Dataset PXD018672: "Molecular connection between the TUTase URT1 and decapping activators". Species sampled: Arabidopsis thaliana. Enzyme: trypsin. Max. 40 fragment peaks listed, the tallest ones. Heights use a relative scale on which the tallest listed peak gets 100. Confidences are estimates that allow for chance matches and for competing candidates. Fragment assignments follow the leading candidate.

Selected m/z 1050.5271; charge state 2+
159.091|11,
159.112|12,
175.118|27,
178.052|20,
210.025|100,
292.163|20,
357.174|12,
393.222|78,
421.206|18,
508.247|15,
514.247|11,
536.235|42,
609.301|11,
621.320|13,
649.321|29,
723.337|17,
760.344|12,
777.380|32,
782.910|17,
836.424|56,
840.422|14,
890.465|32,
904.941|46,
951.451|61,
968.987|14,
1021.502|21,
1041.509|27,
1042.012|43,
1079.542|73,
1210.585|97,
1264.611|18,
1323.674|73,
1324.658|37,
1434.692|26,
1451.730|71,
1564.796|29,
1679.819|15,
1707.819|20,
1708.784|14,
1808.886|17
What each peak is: 1210.59 (y10), 393.22 (y3), 1079.54 (y9), 1323.67 (y11), 1451.73 (y12), 951.45 (y8), 836.42 (y7), 904.94 (y15 2+), 1042.01 (precursor-NH3 2+), 536.24 (b4), 890.47 (b7), 777.38 (b6), 649.32 (b5), 1564.80 (y13), 1041.51 (precursor-H2O 2+), 175.12 (y1), 1434.69 (y12-NH3), 1021.50 (b8), 1707.82 (b14), 292.16 (b2), 1264.61 (b10), 421.21 (b3), 723.34 (y6), 1808.89 (y15), 782.91 (y13 2+), 1679.82 (y14), 508.25 (y4), 840.42 (y14 2+), 968.99 (y16 2+), 621.32 (a5), 760.34 (b6-NH3), 357.17 (internal DIQ), 609.30 (y5)
Likeliest peptide: YKEDIQLMKDLNTDAFR
Estimated probability: 0.99
Close rivals: none found
Modifications: none; Calculated monoisotopic mass: 2099.0357 Da; Mass error: +1.9 ppm; Intensity explained: 84%; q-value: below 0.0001; Measured neutral mass: 2099.040 Da; Order taken from the database: A15-F16